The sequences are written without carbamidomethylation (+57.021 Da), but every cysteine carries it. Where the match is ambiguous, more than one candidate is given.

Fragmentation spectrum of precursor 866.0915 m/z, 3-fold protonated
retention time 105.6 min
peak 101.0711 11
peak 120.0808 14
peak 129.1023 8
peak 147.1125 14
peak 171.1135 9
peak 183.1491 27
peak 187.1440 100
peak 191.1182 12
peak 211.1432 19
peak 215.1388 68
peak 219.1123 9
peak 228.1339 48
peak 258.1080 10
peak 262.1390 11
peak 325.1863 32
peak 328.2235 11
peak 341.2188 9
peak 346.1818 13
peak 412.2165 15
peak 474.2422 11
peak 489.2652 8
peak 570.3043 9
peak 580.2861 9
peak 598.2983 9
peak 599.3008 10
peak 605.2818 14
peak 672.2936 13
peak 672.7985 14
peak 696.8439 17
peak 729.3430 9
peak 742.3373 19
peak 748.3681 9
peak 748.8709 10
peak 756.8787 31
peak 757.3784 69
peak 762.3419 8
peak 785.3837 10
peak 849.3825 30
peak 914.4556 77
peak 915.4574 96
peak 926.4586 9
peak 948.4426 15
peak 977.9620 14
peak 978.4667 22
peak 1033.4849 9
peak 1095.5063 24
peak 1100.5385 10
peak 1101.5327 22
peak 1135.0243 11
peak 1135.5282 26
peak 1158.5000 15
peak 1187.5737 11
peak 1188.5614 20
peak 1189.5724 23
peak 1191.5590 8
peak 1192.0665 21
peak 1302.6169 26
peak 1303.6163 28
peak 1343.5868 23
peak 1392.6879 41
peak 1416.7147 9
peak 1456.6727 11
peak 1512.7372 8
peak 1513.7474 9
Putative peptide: TILGEQGAEQLLGQGDMLHMQGGGR
Match probability: 0.90
Modified residues: none
Calculated mass: 2595.2534 Da
Error: -0.3 ppm
Share of listed intensity explained: 34%
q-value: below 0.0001
Annotation: 101.0711 Imm-Q; 187.1440 a2; 215.1388 b2; 258.1080 int GAE; 328.2235 b3; 346.1818 y4; 474.2422 y5; 605.2818 y6; 672.2936 y13^2; 672.7985 y13^2 iso1; 742.3373 y7; 785.3837 y15^2; 977.9620 y19^2; 978.4667 y19^2 iso1; 1033.4849 y20-NH3^2; 1135.0243 y22^2; 1135.5282 y22^2 iso1; 1158.5000 y11; 1191.5590 y23^2; 1192.0665 y23^2 iso1; 1343.5868 y13; 1456.6727 y14

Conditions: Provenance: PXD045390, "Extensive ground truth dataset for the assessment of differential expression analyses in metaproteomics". Proteolysis: trypsin. Instrument: Orbitrap Exploris 480; fragmentation: HCD.